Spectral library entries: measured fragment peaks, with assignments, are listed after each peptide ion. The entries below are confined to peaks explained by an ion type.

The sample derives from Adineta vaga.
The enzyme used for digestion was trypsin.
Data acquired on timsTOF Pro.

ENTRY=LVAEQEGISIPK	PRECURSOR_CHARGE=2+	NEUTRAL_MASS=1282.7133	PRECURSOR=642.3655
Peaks
244.167: 14 (y2);
284.197: 7 (b3);
436.251: 6 (y8²⁺);
444.282: 17 (y4);
614.388: 32 (y6);
727.369: 6 (b7);
743.429: 22 (y7);
871.488: 33 (y8);
909.463: 10 (b9-H2O);
927.471: 7 (b9);
1000.523: 18 (y9);
1053.548: 15 (y10-H2O);
1071.570: 100 (y10);
1170.633: 7 (y11);
1283.720: 12 (precursor)
How sure: 0.99

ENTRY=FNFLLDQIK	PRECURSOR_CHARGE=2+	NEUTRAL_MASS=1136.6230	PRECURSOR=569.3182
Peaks
234.125: 8 (a2);
245.095: 5 (b2-NH3);
262.119: 18 (b2);
357.178: 23 (internal-LDQ);
371.228: 6 (y3-NH3);
375.204: 9 (internal-NFL);
388.258: 9 (y3);
409.188: 10 (b3);
487.278: 5 (y8-NH3²⁺);
503.283: 31 (y4);
616.369: 100 (y5);
729.452: 76 (y6);
876.520: 68 (y7);
990.558: 21 (y8)
How sure: 0.99

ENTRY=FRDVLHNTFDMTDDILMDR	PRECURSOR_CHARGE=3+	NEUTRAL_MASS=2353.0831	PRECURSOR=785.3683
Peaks
534.276: 2 (y4);
614.796: 2 (b10-NH3²⁺);
631.357: 7 (b5);
647.354: 2 (y5);
688.824: 2 (b11²⁺);
762.388: 2 (y6);
768.415: 7 (b6);
877.410: 5 (y7);
882.459: 7 (b7);
965.497: 3 (b8-H2O);
978.463: 5 (y8);
983.510: 4 (b8);
1109.487: 3 (y9);
1112.560: 3 (b9-H2O);
1130.571: 3 (b9);
1245.603: 13 (b10);
1376.644: 5 (b11);
1477.695: 2 (b12);
1706.745: 3 (y14-NH3);
1723.733: 2 (y14);
2354.096: 100 (precursor)
How sure: 0.99

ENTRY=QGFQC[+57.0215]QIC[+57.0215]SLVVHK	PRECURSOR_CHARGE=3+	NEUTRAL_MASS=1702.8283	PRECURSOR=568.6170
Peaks
284.173: 11 (y2);
289.100: 10 (internal-QC[+57.0215]);
341.721: 9 (y6²⁺);
383.241: 13 (y3);
443.205: 11 (b4-H2O);
444.191: 10 (b4-NH3);
461.212: 20 (b4);
478.277: 10 (y8²⁺);
482.311: 15 (y4);
621.248: 13 (b5);
622.321: 10 (y10²⁺);
677.846: 11 (y11-NH3²⁺);
682.424: 56 (y6);
731.300: 23 (b6-H2O);
732.284: 15 (b6-NH3);
749.306: 22 (b6);
788.400: 8 (y13²⁺);
842.458: 100 (y7);
845.375: 8 (b7-NH3);
955.533: 19 (y8);
1226.607: 8 (y10-NH3);
1243.634: 20 (y10)
How sure: 0.99

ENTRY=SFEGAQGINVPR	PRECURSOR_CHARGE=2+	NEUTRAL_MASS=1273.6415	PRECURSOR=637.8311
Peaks
235.108: 10 (b2);
272.171: 17 (y2);
371.241: 11 (y3);
485.284: 31 (y4);
598.371: 17 (y5);
628.827: 13 (precursor-H2O²⁺);
655.390: 100 (y6);
766.422: 17 (y7-NH3);
783.447: 65 (y7);
854.486: 24 (y8);
894.477: 12 (y9-NH3);
911.504: 91 (y9);
1040.550: 55 (y10)
How sure: 0.99